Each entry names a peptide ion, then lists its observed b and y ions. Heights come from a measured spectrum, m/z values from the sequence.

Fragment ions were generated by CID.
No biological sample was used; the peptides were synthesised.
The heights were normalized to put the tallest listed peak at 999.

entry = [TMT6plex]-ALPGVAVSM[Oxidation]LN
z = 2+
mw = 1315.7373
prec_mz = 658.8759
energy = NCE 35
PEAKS
246.145   47 y(2)
301.207   103 b(1)
393.180   28 y(3)
414.291   401 b(2)
480.212   252 y(4)
511.344   19 b(3)
568.366   19 b(4)
579.281   159 y(5)
650.318   999 y(6)
667.434   112 b(5)
738.471   112 b(6)
837.540   373 b(7)
903.460   345 y(9)
924.572   47 b(8)
1016.544   56 y(10)
1071.607   112 b(9)

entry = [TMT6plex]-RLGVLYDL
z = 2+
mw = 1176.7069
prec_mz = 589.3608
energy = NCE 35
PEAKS
247.129   10 y(2)
328.226   10 b(4)^2
384.768   40 b(5)^2
386.271   10 b(1)
466.300   80 b(6)^2
523.276   999 y(4)
655.445   20 b(4)
768.529   40 b(5)
931.593   20 b(6)

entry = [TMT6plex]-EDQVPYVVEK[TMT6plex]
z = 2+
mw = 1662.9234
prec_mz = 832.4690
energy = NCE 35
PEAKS
359.213   70 b(1)
376.276   130 y(1)
474.240   370 b(2)
505.318   110 y(2)
602.298   420 b(3)
604.387   170 y(3)
701.367   539 b(4)
703.455   80 y(4)
798.419   30 b(5)
866.518   30 y(5)
961.483   90 b(6)
963.571   999 y(6)
1060.551   120 b(7)
1062.640   110 y(7)
1159.620   90 b(8)
1190.698   200 y(8)
1288.662   80 b(9)
1305.725   70 y(9)

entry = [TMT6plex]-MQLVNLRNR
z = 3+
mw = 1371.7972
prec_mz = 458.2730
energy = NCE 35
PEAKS
175.119   180 y(1)
223.135   10 y(3)^2
279.677   90 y(4)^2
289.162   120 y(2)
336.699   30 y(5)^2
361.211   140 b(1)
386.233   80 y(6)^2
442.775   210 y(7)^2
445.263   190 y(3)
489.269   739 b(2)
506.804   120 y(8)^2
542.829   260 b(7)^2
558.347   60 y(4)
599.850   739 b(8)^2
602.353   999 b(3)
672.390   90 y(5)
701.422   140 b(4)
771.458   10 y(6)
815.465   80 b(5)
928.549   20 b(6)

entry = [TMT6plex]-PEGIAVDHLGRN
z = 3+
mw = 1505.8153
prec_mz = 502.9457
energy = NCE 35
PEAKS
230.137   48 y(4)^2
289.162   12 y(2)
298.667   457 y(5)^2
327.223   12 b(1)
346.183   470 y(3)
356.180   108 y(6)^2
405.714   108 y(7)^2
441.233   120 y(8)^2
456.266   96 b(2)
459.267   999 y(4)
513.287   229 b(3)
524.785   686 b(8)^2
526.286   132 y(10)^2
581.327   313 b(9)^2
596.326   301 y(5)
609.838   60 b(10)^2
626.371   518 b(4)
687.888   36 b(11)^2
697.408   722 b(5)
711.353   313 y(6)
796.477   180 b(6)
810.422   72 y(7)
881.459   48 y(8)
911.504   445 b(7)

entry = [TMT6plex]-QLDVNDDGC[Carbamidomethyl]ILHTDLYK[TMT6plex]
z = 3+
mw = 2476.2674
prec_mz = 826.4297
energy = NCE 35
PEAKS
358.229   70 b(1)
376.276   310 y(1)
471.313   100 b(2)
503.282   310 y(6)^2
539.339   400 y(2)
559.824   180 y(7)^2
586.340   559 b(3)
616.366   40 y(8)^2
652.423   450 y(3)
685.408   230 b(4)
696.381   70 y(9)^2
724.892   899 y(10)^2
767.450   699 y(4)
782.406   440 y(11)^2
799.451   160 b(5)
805.396   769 b(12)^2
839.919   40 y(12)^2
855.920   390 b(13)^2
868.498   999 y(5)
896.940   50 y(13)^2
913.433   490 b(14)^2
914.478   539 b(6)
946.475   390 y(14)^2
969.975   390 b(15)^2
1003.988   130 y(15)^2
1005.557   589 y(6)
1029.505   599 b(7)
1051.507   300 b(16)^2
1060.530   180 y(16)^2
1086.526   80 b(8)
1118.641   240 y(7)
1231.725   60 y(8)
1246.557   190 b(9)
1359.641   270 b(10)
1448.777   20 y(10)
1472.725   410 b(11)

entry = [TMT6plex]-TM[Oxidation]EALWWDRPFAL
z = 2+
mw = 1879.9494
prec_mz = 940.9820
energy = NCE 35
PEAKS
331.218   40 b(1)
359.698   10 y(6)^2
447.260   60 y(4)
478.253   20 b(2)
545.777   10 y(8)^2
603.361   999 y(5)
607.296   110 b(3)
678.333   100 b(4)
702.359   20 y(11)^2
718.388   410 y(6)
766.382   20 b(10)^2
775.877   30 y(12)^2
791.417   260 b(5)
839.916   120 b(11)^2
875.435   619 b(12)^2
904.468   240 y(7)
977.496   170 b(6)
1090.547   290 y(8)
1163.576   50 b(7)
1203.631   140 y(9)
1274.668   230 y(10)
1278.603   490 b(8)
1403.711   80 y(11)
1434.704   30 b(9)
1550.746   40 y(12)

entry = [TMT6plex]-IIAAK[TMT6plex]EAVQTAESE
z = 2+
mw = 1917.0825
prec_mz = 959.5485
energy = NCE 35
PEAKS
343.254   100 b(1)
456.338   80 b(2)
527.375   90 b(3)
536.220   10 y(5)
578.379   170 b(7)^2
598.413   60 b(4)
627.913   300 b(8)^2
664.278   30 y(6)
691.942   460 b(9)^2
731.883   40 y(12)^2
742.466   250 b(10)^2
763.347   10 y(7)
777.985   310 b(11)^2
834.384   20 y(8)
842.506   999 b(12)^2
886.022   370 b(13)^2
1084.713   90 b(6)
1155.750   120 b(7)
1254.819   240 b(8)
1320.684   40 y(10)
1382.877   80 b(9)
1391.722   50 y(11)
1462.759   50 y(12)
1483.925   10 b(10)
1575.843   60 y(13)

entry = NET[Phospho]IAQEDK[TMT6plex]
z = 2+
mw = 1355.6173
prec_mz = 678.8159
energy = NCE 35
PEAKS
244.093   40 b(2)
376.276   130 y(1)
410.224   10 y(5)^2
425.107   80 b(3)
466.766   20 y(6)^2
491.303   300 y(2)
538.191   150 b(4)
557.273   20 y(7)^2
609.228   190 b(5)
620.345   360 y(3)
621.794   430 y(8)^2
737.287   70 b(6)
748.404   360 y(4)
819.441   999 y(5)
866.329   60 b(7)
932.525   100 y(6)
981.356   70 b(8)
1113.539   40 y(7)

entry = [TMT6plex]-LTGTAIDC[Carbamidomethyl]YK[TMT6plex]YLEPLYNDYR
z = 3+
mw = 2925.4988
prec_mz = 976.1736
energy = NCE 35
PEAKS
338.182   290 y(2)
343.254   50 b(1)
444.302   30 b(2)
501.323   20 b(3)
567.252   20 y(4)
602.371   50 b(4)
673.408   60 b(5)
730.315   20 y(5)
786.492   60 b(6)
791.439   240 b(10)^2
843.400   20 y(6)
851.954   40 y(11)^2
872.971   230 b(11)^2
901.519   370 b(7)
929.513   240 b(12)^2
933.485   60 y(12)^2
940.452   420 y(7)
994.034   539 b(13)^2
1013.501   490 y(13)^2
1042.561   40 b(14)^2
1061.550   20 b(8)
1069.495   70 y(8)
1071.014   70 y(14)^2
1099.103   80 b(15)^2
1127.556   30 y(15)^2
1163.075   30 y(16)^2
1180.634   50 b(16)^2
1182.579   80 y(9)
1213.599   30 y(17)^2
1224.613   30 b(9)
1237.656   40 b(17)^2
1242.109   40 y(18)^2
1292.633   160 y(19)^2
1295.169   999 b(18)^2
1345.642   70 y(10)
1376.701   110 b(19)^2
1581.871   10 b(10)
1987.061   30 b(13)